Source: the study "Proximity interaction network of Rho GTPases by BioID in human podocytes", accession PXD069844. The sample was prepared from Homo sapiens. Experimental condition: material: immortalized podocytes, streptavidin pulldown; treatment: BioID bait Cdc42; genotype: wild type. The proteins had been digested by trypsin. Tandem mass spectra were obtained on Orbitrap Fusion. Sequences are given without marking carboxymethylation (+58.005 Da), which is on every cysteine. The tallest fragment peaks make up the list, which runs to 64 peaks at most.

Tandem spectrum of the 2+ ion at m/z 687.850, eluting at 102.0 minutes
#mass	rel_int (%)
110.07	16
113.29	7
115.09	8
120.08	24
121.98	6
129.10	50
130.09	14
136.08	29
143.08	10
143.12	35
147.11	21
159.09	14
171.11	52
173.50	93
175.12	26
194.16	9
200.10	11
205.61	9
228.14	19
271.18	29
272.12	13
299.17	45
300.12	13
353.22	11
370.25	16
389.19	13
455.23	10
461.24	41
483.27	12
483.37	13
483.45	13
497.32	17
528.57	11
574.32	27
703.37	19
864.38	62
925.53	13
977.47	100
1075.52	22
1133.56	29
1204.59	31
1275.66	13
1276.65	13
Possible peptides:
#1 VAAGVLCELAQDK - very high, 99%
PTMs: only the fixed ones
Chemical formula: C58H99N15O21S
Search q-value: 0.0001
Residues whose order the peaks leave open: V1-A2, A10-D12
Peak annotations:
mz,ion
115.09,internal AA-CO
129.10,y1-H2O
130.09,y1-NH3
143.08,internal AA
143.12,a2
147.11,y1
171.11,b2
200.10,internal AQ
228.14,internal AGV
271.18,a4
299.17,b4
461.24,y4
574.32,y5
703.37,y6
864.38,y7
977.47,y8
1133.56,y10
1204.59,y11